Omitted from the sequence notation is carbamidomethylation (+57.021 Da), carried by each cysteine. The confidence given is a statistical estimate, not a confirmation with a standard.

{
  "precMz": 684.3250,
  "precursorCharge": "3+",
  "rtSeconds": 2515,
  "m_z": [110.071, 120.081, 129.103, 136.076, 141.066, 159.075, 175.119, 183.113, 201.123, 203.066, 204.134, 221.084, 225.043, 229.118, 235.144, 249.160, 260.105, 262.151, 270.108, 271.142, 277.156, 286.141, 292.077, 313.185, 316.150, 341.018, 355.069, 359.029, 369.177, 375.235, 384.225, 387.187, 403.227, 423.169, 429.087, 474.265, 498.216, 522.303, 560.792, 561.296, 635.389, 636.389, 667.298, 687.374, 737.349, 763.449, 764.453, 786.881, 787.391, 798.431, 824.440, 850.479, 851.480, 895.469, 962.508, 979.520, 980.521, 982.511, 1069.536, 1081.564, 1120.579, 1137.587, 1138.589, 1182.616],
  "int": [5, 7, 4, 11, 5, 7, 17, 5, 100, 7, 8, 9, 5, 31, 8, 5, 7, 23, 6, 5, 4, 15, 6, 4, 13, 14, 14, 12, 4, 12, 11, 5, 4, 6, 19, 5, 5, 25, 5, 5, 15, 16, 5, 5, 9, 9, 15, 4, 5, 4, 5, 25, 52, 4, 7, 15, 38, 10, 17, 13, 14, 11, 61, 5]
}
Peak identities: y11 at 1069.536, b3 at 316.150, Imm-Y at 136.076, y10 at 982.511, y14^2 at 737.349, y2 at 204.134, b2 at 203.066, Imm-H at 110.071, y8 at 824.440, y12 at 1182.616, y7 at 687.374, y5 at 474.265, y15^2 at 786.881, y1-18 at 129.103, y9 at 895.469, y4 at 403.227
Proposed peptides:
1. SDIYVCMISSAHNVAAQGK (high)
Formula: C86H139N25O29S2
Calculated mass: 2049.9612 Da
Cleavages seen: 13 of 18
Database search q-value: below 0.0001
From protein: Rab GDP dissociation inhibitor beta (GDI2, P50397)
Protein positions: 330-348
Species: Bos taurus
Measured neutral mass: 2049.953 Da
Order not shown by the fragments: S1-D2, C6-M7, N13-V14, A16-Q17, G18-K19
Probably co-isolated: DLGTESQIFISR, charge 2, m/z 683.35; its peaks: y1 at 175.119, b2 at 229.118, y2 at 262.151, b3 at 286.141, y3 at 375.235, b4 at 387.187, y4 at 522.303, y5 at 635.389, y6 at 763.449, y7 at 850.479, y8 at 979.520, y10 at 1137.587

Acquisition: Sample: Bos taurus. Sample details: strain: Holstein; material: rumen epithelium. Digestion: trypsin. Recorded with HCD fragmentation (instrument: Q Exactive HF).